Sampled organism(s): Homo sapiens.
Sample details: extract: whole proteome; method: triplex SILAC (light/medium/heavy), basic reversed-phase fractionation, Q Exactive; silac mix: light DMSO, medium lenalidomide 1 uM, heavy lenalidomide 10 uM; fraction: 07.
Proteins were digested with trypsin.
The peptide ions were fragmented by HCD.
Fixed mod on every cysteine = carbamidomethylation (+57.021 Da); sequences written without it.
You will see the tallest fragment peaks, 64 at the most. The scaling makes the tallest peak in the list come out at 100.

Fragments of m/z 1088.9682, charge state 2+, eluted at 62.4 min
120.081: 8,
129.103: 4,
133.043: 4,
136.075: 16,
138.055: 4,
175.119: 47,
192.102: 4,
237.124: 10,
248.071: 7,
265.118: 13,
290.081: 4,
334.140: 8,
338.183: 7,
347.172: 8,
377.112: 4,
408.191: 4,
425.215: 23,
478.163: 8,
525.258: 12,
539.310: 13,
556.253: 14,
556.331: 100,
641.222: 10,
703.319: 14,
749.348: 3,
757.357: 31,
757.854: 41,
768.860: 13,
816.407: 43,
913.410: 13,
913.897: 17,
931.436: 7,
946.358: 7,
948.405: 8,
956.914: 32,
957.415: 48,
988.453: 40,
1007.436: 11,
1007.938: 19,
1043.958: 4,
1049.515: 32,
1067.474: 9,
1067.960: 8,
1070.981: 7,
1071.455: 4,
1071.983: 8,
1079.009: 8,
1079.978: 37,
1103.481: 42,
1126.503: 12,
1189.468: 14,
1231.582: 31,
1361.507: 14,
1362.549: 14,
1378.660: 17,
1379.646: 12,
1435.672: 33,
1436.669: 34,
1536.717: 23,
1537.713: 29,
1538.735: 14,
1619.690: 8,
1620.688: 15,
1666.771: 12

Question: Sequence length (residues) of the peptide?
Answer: Its length is 18 residues.

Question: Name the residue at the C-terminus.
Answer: R (arginine).

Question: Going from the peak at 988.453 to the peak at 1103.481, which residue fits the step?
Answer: The gap equals 115.028 and corresponds to aspartate (D), which has a residue mass of 115.027.

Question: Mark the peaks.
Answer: imm(F) 120.081; imm(C(cam)) 133.043; imm(Y) 136.075; y1 175.119; a2 237.124; internal-SC 248.071; b2 265.118; internal-CE 290.081; b3-H2O 334.140; y2 338.183; internal-SCE 377.112; y3-NH3 408.191; y3 425.215; internal-TSCE 478.163; y4 556.253; b5 641.222; y5 703.319; y13++ 768.860; y6 816.407; y15++ 913.410; y7 931.436; b8 946.358; y16-NH3++ 948.405; y16++ 956.914; y16++ iso1 957.415; y8 988.453; y17++ 1007.436; y17++ iso1 1007.938; precursor-H2O++ 1079.978; y9 1103.481; b10 1189.468; y10 1231.582; y11 1378.660; y12 1435.672; y12 iso1 1436.669; y13 1536.717; y13 iso1 1537.713

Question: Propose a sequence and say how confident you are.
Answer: YTSCETGFKDGDLFMSYR
Certainty: secure

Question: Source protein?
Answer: Cytosolic purine 5'-nucleotidase (NT5C2, P49902), residues 178 to 195.